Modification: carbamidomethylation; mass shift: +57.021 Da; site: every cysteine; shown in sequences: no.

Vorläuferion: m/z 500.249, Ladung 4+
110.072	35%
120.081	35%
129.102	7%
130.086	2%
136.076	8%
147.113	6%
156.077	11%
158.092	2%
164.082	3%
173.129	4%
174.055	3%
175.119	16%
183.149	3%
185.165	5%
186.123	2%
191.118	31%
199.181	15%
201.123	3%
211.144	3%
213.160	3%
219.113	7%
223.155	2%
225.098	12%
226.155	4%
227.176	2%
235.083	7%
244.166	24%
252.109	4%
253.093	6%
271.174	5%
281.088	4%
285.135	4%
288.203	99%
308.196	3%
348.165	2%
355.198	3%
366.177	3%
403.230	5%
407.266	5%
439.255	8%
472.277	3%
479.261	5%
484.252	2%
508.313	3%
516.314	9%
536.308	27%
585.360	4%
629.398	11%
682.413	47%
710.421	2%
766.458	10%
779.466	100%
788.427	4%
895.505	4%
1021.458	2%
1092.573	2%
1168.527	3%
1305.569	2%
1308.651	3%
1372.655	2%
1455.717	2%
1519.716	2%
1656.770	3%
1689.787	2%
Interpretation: IIN[+0.9840]HFSEM[+15.9949]NEHIIDIR
Assignment confidence: 98%
Monoisotopic mass: 1996.9677 Da; Backbone bonds with an ion: 11 of 15; Residues the ladder does not order: S6-N9
Peak annotations:
110.072	35% = imm. H
120.081	35% = imm. F
129.102	7% = unknown
130.086	2% = unknown
136.076	8% = unknown
147.113	6% = unknown
156.077	11% = unknown
158.092	2% = y1-NH3+
164.082	3% = unknown
173.129	4% = unknown
174.055	3% = unknown
175.119	16% = y1+
183.149	3% = unknown
185.165	5% = unknown
186.123	2% = unknown
191.118	31% = unknown
199.181	15% = a2+
201.123	3% = unknown
211.144	3% = unknown
213.160	3% = unknown
219.113	7% = unknown
223.155	2% = unknown
225.098	12% = internal N[+0.9840]H-CO
226.155	4% = unknown
227.176	2% = b2+
235.083	7% = unknown
244.166	24% = unknown
252.109	4% = unknown
253.093	6% = internal N[+0.9840]H
271.174	5% = y2-NH3+
281.088	4% = unknown
285.135	4% = internal HF
288.203	99% = y2+
308.196	3% = unknown
348.165	2% = unknown
355.198	3% = unknown
366.177	3% = internal IN[+0.9840]H
403.230	5% = y3+
407.266	5% = unknown
439.255	8% = unknown
472.277	3% = unknown
479.261	5% = b4+
484.252	2% = p-CH4SO++++
508.313	3% = unknown
516.314	9% = y4+
536.308	27% = unknown
585.360	4% = unknown
629.398	11% = y5+
682.413	47% = unknown
710.421	2% = unknown
766.458	10% = y6+
779.466	100% = unknown
788.427	4% = unknown
895.505	4% = y7+
1021.458	2% = unknown
1092.573	2% = y9-CH4SO+
1168.527	3% = b10-CH4SO+
1305.569	2% = unknown
1308.651	3% = y11-CH4SO+
1372.655	2% = y11+
1455.717	2% = y12-CH4SO+
1519.716	2% = y12+
1656.770	3% = y13+
1689.787	2% = unknown

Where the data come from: The study covers Spodoptera frugiperda and Trichoplusia ni. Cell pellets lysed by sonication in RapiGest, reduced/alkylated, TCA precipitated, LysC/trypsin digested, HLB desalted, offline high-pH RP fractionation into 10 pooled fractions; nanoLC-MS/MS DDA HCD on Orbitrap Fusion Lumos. The sample: strain: Sf21; material: cells; extract: tryptic peptides, high pH reversed-phase prefractionated; method: MaxQuant Andromeda peak list, HCD FTMS. The sample was digested using trypsin. Note that fragments of known charge are reported as if singly charged.